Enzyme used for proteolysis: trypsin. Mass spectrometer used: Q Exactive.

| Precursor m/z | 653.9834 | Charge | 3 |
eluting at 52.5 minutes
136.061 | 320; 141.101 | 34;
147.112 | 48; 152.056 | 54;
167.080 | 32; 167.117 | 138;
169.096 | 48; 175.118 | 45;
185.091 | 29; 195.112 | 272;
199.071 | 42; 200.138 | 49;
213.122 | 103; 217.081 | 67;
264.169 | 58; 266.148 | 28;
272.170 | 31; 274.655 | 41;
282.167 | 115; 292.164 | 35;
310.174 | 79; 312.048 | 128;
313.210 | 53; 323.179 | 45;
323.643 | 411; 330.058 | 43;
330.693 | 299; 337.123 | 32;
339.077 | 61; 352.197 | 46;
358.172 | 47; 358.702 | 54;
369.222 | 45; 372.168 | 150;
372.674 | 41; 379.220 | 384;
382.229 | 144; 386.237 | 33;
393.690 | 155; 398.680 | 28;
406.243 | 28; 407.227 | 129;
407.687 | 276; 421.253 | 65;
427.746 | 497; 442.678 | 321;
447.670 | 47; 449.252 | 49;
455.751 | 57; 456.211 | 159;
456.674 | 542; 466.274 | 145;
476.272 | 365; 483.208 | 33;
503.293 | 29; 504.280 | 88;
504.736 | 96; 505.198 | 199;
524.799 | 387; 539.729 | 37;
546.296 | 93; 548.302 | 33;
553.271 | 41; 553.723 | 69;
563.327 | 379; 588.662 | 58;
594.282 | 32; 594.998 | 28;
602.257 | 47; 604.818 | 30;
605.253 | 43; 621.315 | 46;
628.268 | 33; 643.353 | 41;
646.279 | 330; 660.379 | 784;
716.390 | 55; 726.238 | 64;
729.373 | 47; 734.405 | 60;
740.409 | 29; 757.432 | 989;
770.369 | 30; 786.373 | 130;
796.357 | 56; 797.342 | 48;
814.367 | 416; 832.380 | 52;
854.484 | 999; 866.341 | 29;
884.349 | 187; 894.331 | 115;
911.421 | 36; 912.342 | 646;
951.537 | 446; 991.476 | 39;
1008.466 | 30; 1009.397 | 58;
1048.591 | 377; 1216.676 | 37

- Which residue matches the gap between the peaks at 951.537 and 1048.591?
  A residue mass of 97.053, that of proline (P), matches the observed gap of 97.054.

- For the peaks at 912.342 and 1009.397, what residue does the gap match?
  Delta = 97.055; match: proline (P) (residue mass 97.053).

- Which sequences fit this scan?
  RRS[Phospho]PS[Phospho]PAPPPPPPPPPR (0.99)

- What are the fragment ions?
  141.101: internal PA-CO, 167.117: internal PP-CO, 169.096: internal PA, 175.118: y1, 195.112: internal PP, 266.148: internal PAP, 272.170: y2, 282.167: y5++, 292.164: internal PPP, 313.210: b2, 323.643: b5-H3PO4++, 330.693: y6++, 352.197: y3-NH3, 369.222: y3, 372.168: b6-H3PO4++, 379.220: y7++, 382.229: b3-H3PO4, 407.687: b7-H3PO4++, 427.746: y8++, 447.670: b7-H2O++, 449.252: y4-NH3, 456.211: b8-H3PO4++, 456.674: b7++, 466.274: y4, 476.272: y9++, 504.736: b9-H3PO4++, 505.198: b8++, 524.799: y10++, 546.296: y5-NH3, 553.271: b10-H3PO4++, 553.723: b9++, 563.327: y5, 602.257: b10++, 621.315: precursor-H3PO4+++, 643.353: y6-NH3, 646.279: b5-H3PO4, 660.379: y6, 726.238: b5-H2O, 740.409: y7-NH3, 757.432: y7, 796.357: b14++, 814.367: b7-H3PO4, 854.484: y8, 884.349: a7, 894.331: b7-H2O, 911.421: b8-H3PO4, 912.342: b7, 951.537: y9, 1008.466: b9-H3PO4, 1009.397: b8, 1048.591: y10, 1216.676: y12

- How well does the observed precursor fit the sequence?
  The m/z calculates to 653.9833, so the error is +0.1 ppm.

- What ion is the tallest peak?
  m/z 854.484: y8, the last 8 residues (PPPPPPPR), charge 1+.

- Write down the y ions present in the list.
  y1, y2, y3, y4, y5, y6, y7, y8, y9, y10 and y12.

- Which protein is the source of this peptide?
  Serine and arginine repetitive matrix 1 (Srrm1, F7FND9, Rattus norvegicus), residues 570 to 586.